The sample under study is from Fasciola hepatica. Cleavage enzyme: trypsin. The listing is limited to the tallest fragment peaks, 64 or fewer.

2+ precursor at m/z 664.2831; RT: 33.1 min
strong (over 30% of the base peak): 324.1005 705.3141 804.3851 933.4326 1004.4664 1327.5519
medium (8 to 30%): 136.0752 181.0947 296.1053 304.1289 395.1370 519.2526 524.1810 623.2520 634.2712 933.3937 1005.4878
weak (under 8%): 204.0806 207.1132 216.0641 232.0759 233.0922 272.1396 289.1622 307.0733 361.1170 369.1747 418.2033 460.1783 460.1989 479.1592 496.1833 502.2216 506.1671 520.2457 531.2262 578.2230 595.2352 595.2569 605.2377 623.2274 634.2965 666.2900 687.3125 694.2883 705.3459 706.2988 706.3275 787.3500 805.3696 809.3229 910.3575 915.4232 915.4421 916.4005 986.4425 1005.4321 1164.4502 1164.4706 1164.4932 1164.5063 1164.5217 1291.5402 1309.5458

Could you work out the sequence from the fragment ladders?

The uncharged mass of the precursor at m/z 664.2831 (2+) is 1326.552 Da.

We read the y series from the C-terminus, starting from water plus a proton (19.018):
y2 289.1622: +270.1444 = a gap, perhaps N + R
y3 418.2033: +129.0411 = E
y4 519.2526: +101.0493 = T
y5 634.2712: +115.0186 = D
y6 705.3141: +71.0429 = A
y7 804.3851: +99.0710 = V
y8 933.4326: +129.0475 = E
y9 1004.4664: +71.0338 = A
y10 1164.4932: +160.0268 = C(+57.02)
The gap from the last y ion to the whole peptide (MH+) is 163.07, which corresponds to Y

b series, read from the N-terminus, beginning at a proton (1.007):
b2 324.1005: +323.0932 = a gap, perhaps C(+57.02) + Y
b3 395.1370: +71.0365 = A
b4 524.1810: +129.0440 = E
b5 623.2520: +99.0710 = V
b6 694.2883: +71.0363 = A
b7 809.3229: +115.0346 = D
b8 910.3575: +101.0346 = T
From the last b ion up to MH+ less water: 399.19 = a gap (residues unknown)

What the steps support is YC(cam)AEVADTE<270.1444>; they leave the rest open.

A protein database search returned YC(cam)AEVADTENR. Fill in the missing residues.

270.1444: NR, 270.144 by calculation
Its calculated mass is 1326.551 Da, and the precursor gives 1326.552.

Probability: 99%
Annotated peaks:
- y9, 1004.4664
- parent, 1327.5519
- y6, 705.3141
- y7, 804.3851
- y8, 933.4326
- b2, 324.1005
- y4, 519.2526
- b4, 524.1810
- y5, 634.2712
- b3, 395.1370
- imm. Y, 136.0752
- a2, 296.1053
- b5, 623.2520
- int C(cam)AE, 361.1170
- y2, 289.1622
- a5, 595.2569
- y10, 1164.4932
- b6, 694.2883
- y9-H2O, 986.4425
- a4, 496.1833
- y3, 418.2033
- int C(cam)A, 232.0759
- b4-H2O, 506.1671
- y4-NH3, 502.2216
- y6-H2O, 687.3125
- int C(cam)A-CO, 204.0806
- b5-H2O, 605.2377
- y7-NH3, 787.3500
- b8, 910.3575
- y2-NH3, 272.1396
- a6, 666.2900
- b7, 809.3229
- y8-H2O, 915.4232
- y8-NH3, 916.4005